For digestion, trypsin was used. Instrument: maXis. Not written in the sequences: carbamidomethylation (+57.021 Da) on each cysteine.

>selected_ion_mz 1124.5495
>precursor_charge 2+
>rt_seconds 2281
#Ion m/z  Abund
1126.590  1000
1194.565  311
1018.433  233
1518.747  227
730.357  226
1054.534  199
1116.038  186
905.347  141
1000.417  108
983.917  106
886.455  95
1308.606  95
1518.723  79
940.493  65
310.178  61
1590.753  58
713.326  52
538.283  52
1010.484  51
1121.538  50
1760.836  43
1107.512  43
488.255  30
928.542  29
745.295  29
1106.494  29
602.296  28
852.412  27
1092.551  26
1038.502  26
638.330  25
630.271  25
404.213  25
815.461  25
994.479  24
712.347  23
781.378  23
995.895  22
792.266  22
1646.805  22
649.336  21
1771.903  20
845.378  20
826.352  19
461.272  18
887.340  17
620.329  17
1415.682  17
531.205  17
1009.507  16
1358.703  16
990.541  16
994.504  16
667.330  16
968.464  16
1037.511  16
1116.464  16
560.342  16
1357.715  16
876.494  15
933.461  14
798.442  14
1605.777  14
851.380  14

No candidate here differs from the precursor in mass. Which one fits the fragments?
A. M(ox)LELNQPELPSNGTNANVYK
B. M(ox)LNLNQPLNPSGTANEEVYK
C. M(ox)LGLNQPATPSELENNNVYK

B = M(ox)LNLNQPLNPSGTANEEVYK. Totals of matched b and y ions: 2 for A, 17 for B and 3 for C.

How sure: 0.99
Ions assigned: 310.18 (y2), 488.26 (b4), 538.28 (y4), 602.30 (b5), 667.33 (y5), 712.35 (b6-H2O), 713.33 (b6-NH3), 730.36 (b6), 781.38 (y6), 852.41 (y7), 876.49 (b8-CH4SO), 940.49 (b8), 990.54 (b9-CH4SO), 994.48 (y18++), 1010.48 (y9), 1037.51 (b9-NH3), 1054.53 (b9), 1092.55 (precursor-CH4SO++), 1116.04 (precursor-NH3++), 1194.57 (y11), 1308.61 (y12), 1518.75 (y14), 1646.81 (y15), 1760.84 (y16)